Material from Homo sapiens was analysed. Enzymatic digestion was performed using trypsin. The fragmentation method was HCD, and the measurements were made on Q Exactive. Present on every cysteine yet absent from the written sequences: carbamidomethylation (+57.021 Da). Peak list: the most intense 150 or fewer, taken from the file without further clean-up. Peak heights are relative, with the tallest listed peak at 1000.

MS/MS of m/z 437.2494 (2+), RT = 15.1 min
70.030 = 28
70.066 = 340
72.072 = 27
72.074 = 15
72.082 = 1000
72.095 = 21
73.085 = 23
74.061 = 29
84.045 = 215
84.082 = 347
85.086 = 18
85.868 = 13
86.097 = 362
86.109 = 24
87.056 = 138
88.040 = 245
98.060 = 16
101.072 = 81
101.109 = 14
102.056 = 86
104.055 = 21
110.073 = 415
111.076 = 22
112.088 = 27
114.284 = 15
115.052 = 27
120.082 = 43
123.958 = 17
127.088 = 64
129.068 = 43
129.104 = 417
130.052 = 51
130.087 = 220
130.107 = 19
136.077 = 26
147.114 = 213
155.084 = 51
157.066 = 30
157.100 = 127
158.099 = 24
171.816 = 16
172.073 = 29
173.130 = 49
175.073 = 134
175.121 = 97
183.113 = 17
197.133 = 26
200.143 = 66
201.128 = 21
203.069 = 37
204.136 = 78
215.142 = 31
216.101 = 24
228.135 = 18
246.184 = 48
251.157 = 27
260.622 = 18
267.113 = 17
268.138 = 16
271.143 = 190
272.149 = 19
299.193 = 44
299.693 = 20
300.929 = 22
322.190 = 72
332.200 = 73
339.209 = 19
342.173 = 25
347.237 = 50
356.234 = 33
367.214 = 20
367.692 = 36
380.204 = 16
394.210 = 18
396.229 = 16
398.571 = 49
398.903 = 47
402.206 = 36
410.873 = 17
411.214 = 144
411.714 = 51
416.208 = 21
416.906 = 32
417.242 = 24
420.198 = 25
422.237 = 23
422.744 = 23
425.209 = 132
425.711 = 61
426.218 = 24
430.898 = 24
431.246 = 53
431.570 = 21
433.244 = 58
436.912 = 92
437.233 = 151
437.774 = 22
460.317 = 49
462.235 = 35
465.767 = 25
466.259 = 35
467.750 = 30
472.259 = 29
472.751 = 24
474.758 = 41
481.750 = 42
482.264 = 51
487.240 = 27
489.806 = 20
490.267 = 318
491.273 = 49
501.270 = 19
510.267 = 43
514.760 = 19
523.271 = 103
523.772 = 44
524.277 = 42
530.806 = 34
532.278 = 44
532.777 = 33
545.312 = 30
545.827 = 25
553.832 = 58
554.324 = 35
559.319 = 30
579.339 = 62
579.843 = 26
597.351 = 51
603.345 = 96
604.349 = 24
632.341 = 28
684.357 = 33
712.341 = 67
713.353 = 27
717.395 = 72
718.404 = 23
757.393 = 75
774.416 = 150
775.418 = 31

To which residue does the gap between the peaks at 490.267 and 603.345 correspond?
The observed gap, 113.078, agrees with the residue mass of leucine or isoleucine (L/I), 113.084.

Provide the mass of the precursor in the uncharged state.
872.484 Da; that is (m/z − 1.00728) times 2.

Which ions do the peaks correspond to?
72.082 [immonium V] | 73.085 [immonium V M+1] | 74.061 [immonium T] | 84.082 [immonium K-NH3] | 85.086 [immonium K-NH3 M+1] | 86.097 [immonium L/I] | 87.056 [immonium N] | 101.072 [int. GA-CO] | 101.109 [immonium K] | 129.068 [int. GA] | 129.104 [a2] | 130.087 [y1-NH3] | 130.107 [a2 M+1] | 147.114 [y1] | 157.100 [b2] | 172.073 [int. GN] | 200.143 [int. NL-CO] | 204.136 [y2] | 216.101 [int. GTG] | 228.135 [int. NL] | 271.143 [b3] | 272.149 [b3 M+1] | 332.200 [y4] | 433.244 [y5] | 472.259 [y6-H2O] | 490.267 [y6] | 491.273 [y6 M+1] | 603.345 [y7] | 604.349 [y7 M+1] | 717.395 [y8] | 718.404 [y8 M+1] | 757.393 [y9-NH3] | 774.416 [y9] | 775.418 [y9 M+1]

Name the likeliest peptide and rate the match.
VGNLGTGAGK - 99%

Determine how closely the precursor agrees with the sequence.
Referenced to the computed m/z of 437.2431, the error is +14.5 ppm.

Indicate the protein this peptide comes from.
Serine/arginine-rich splicing factor 7 (SRSF7, Q16629), residues 15 to 24.